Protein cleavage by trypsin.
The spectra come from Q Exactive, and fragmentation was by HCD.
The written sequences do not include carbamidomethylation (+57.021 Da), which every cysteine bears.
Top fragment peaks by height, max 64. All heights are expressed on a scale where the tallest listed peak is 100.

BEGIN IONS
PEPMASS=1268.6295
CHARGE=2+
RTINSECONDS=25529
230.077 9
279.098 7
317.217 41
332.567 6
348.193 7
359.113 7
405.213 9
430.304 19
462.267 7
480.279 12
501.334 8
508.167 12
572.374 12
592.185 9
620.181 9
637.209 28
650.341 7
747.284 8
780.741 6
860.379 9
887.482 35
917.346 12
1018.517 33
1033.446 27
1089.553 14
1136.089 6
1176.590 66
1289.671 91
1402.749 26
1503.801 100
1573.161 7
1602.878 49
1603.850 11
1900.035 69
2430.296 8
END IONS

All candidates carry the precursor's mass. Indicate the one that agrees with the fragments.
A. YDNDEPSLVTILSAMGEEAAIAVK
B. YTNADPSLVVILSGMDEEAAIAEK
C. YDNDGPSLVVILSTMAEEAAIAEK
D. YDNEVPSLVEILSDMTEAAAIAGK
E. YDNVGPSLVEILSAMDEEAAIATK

A, peptide YDNDEPSLVTILSAMGEEAAIAVK. b and y ions with a match: 17 for A, 0 for B, 2 for C, 1 for D and 1 for E.

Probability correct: 99%
Fragment matches: y3 (317.22); y4 (430.30); y5 (501.33); y6 (572.37); y9 (887.48); y10 (1018.52); y11 (1089.55); y12 (1176.59); y13 (1289.67); y14 (1402.75); y15 (1503.80); y16 (1602.88); y19 (1900.04); b2 (279.10); b4 (508.17); b5 (637.21); b9 (1033.45); b5-NH3 (620.18); b8-NH3 (917.35); DN internal (230.08)